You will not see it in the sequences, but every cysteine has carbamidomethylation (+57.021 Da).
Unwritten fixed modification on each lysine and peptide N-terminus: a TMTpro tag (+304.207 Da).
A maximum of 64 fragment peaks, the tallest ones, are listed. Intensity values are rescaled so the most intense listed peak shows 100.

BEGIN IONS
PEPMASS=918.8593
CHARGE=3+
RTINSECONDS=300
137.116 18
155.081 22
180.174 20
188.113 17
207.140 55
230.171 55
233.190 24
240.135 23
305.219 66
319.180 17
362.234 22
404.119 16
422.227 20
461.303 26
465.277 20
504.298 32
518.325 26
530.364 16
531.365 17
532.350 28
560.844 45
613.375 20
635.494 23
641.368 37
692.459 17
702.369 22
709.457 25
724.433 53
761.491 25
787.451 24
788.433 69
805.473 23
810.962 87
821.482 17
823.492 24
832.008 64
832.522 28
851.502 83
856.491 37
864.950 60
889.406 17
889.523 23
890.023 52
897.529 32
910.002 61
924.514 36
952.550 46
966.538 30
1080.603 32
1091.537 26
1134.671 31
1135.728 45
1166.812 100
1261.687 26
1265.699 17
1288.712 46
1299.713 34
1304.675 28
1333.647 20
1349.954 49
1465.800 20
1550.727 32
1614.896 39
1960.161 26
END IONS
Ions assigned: 823.492 (y5+), 1134.671 (y8+ +PTI), 832.522 (y10++ +PK), 890.023 (y11++ +D), 362.234 (b1+ +G), 641.368 (b4+ +HAA), 788.433 (b5+ +F), 1091.537 (b8+ +TSD), 810.962 (b10++ +PK), 910.002 (b12++ +PT), 966.538 (b13++ +I), 1080.603 (b15++ +EV), 805.473 (y5-H2O+), 613.375 (a4+)
ID: GHAAFTSDPKPTIEVSGK
Posterior probability: 99%
PTMs: only the fixed ones; Molecular formula: C105[13C]21H203N25[15N]6O36; Precursor mass error: +1.0 ppm; Matched intensity: 25%; Protein match: Glutathione reductase, mitochondrial (GSR, P00390); Position in protein: 172-189; Organism: Homo sapiens; Precursor neutral mass: 2753.556 Da; Residues whose order the peaks leave open: H2-A4, T6-S7, P9-K10, P11-T12, E14-V15, S16-K18

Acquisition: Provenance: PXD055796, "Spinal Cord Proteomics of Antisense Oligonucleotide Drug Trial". The analysed material came from Homo sapiens. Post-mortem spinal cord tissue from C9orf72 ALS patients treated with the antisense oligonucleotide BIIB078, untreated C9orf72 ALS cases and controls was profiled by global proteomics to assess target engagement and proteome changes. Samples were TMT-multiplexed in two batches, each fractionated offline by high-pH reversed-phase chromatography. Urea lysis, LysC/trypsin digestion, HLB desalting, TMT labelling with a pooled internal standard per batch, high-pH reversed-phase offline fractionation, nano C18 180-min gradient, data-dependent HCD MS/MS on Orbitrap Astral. Experimental condition: run type: fraction series; material: spinal cord tissue; extract: high-pH reversed-phase peptide fraction; fraction: 05. Enzyme: trypsin. Measured on Orbitrap Astral (HCD).